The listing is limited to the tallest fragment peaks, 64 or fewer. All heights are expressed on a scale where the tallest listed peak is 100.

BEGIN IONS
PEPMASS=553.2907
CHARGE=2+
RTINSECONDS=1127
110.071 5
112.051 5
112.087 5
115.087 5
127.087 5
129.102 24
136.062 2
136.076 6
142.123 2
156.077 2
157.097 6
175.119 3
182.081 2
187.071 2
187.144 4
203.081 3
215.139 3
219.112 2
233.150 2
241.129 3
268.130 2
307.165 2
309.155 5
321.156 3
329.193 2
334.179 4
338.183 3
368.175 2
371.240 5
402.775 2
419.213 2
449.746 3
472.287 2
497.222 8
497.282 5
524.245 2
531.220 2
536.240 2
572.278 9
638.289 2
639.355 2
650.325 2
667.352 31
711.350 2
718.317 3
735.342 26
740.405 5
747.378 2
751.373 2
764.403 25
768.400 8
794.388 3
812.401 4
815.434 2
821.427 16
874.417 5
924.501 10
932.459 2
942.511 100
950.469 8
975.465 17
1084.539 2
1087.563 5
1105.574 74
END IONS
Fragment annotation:
y1 +Y	182.081
y2 +R	338.183
y4 +GE	524.245
y5 +N	638.289
y6 +P	735.342
y6++	368.175
b2 +IT	215.139
b3 +R	371.240
b6 +PNG	639.355
b7 +E	768.400
b8 +R	924.501
y2-NH3	321.156
y6-NH3	718.317
y7-NH3	874.417
y8-NH3	975.465
b7-NH3	751.373
a2	187.144
a7	740.405
parent	1105.574
imm(R-NH3)	112.087
imm(Y)	136.076
Interpretation: ITRPNGERY (99%)
Chemical formula: C47H76N16O15
Theoretical neutral mass: 1104.5676 Da
Share of listed intensity explained: 37%
Bond coverage: 7 of 8
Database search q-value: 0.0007
Protein's organism: Homo sapiens
Precursor neutral mass: 1104.567 Da

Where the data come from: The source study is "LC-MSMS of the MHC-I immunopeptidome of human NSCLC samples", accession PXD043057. The analysed material came from Homo sapiens. Sample conditions: material: lung tumor tissue; clinical group: non-small cell lung carcinoma; extract: MHC class I immunoprecipitation (W6/32), eluted peptides. The samples were not digested with a protease. The instrument was orbitrap.